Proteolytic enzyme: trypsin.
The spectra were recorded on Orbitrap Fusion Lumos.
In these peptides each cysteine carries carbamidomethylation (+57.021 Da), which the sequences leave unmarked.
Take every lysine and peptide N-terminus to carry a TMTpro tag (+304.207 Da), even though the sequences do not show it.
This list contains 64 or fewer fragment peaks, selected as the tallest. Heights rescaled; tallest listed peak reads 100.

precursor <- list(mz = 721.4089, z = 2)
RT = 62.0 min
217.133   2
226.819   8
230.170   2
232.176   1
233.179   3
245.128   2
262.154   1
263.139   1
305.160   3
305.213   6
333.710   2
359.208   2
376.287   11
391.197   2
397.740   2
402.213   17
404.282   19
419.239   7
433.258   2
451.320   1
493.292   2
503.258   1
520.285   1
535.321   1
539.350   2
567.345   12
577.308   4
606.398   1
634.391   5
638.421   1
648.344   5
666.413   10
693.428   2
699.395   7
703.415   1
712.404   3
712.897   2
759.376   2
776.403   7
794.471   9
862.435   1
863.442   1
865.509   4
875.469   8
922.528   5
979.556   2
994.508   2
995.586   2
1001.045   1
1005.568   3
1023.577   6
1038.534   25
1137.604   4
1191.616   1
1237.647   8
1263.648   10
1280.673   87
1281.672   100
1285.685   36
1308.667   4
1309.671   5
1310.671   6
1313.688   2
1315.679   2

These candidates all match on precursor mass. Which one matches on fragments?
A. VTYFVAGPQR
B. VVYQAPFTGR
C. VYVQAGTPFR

(C)

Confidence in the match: 99%
Fragment annotation: y2-NH3 305.160; tag ion 305.213; a1 376.287; int YVQ 391.197; y3-NH3 402.213; b1 404.282; y3 419.239; y4-NH3 503.258; y4 520.285; a2 539.350; b2 567.345; y5 577.308; a3 638.421; y6 648.344; b3 666.413; precursor-H2O^2+ 712.404; precursor-NH3^2+ 712.897; y7-NH3 759.376; y7 776.403; b4 794.471; b5 865.509; y8 875.469; b6 922.528; a7 995.586; b7-H2O 1005.568; b7 1023.577; y9 1038.534